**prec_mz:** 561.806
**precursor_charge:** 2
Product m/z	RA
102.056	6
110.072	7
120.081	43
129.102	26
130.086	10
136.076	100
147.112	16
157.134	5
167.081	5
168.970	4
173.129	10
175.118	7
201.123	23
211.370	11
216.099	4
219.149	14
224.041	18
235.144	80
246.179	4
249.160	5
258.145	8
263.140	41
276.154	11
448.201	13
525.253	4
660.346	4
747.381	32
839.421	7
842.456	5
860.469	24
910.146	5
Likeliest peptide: VYISVLGDEK (confidence 0.99)
Chemical formula: C51H83N11O17; Calculated mass: 1121.5968 Da; Share of listed intensity explained: 74%; Backbone bonds with an ion: 6 of 9; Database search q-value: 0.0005; Protein match: Ribosome-binding factor A (rbfA, P32731); Protein's organism: Bacillus subtilis; Residues the ladder does not order: V1-Y2, V5-L6, G7-D8
Ions assigned:
* 102.06 = imm(E)
* 129.10 = y1-H2O
* 130.09 = y1-NH3
* 136.08 = imm(Y)
* 147.11 = y1
* 173.13 = internal IS-CO
* 201.12 = internal IS
* 235.14 = a2
* 258.15 = y2-H2O
* 263.14 = b2
* 276.15 = y2
* 448.20 = y4
* 660.35 = y6
* 747.38 = y7
* 842.46 = y8-H2O
* 860.47 = y8

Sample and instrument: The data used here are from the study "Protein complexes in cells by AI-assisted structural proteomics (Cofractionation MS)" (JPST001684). organism=Bacillus subtilis subsp. subtilis str. 168. Sample conditions: strain: 168. Digestion of the proteins employed trypsin. The instrument used was Q Exactive.